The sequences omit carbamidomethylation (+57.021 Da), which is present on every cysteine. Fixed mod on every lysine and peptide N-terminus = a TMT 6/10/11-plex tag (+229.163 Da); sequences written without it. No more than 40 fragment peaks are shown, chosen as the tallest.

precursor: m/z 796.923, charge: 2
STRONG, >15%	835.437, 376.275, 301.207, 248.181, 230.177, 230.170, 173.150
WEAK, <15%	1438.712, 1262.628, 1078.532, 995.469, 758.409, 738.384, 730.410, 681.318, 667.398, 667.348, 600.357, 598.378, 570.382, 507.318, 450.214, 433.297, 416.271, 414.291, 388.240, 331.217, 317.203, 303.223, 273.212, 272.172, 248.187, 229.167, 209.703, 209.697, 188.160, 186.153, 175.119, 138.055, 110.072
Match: TGPLCPACMK
ID confidence: 0.99
Other possibilities: n/a
Mods: only the fixed ones
Bond coverage: 8 of 9
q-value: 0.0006
Residues the ladder does not order: P3-L4
Marked peaks: {"whole tag": 230.17, "a1": 303.22, "b1": 331.22, "y1": 376.28, "b2": 388.24, "y2": 507.32, "a4": 570.38, "b4": 598.38, "y3": 667.35, "a5": 730.41, "y4": 738.38, "b5": 758.41, "y5": 835.44, "y6": 995.47, "y9": 1262.63}

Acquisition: The biological material was derived from Homo sapiens. Sample details: run type: fraction series; material: cells; fraction: 6. Enzyme used for proteolysis: trypsin. Note that the data were acquired on Q Exactive HF with HCD fragmentation.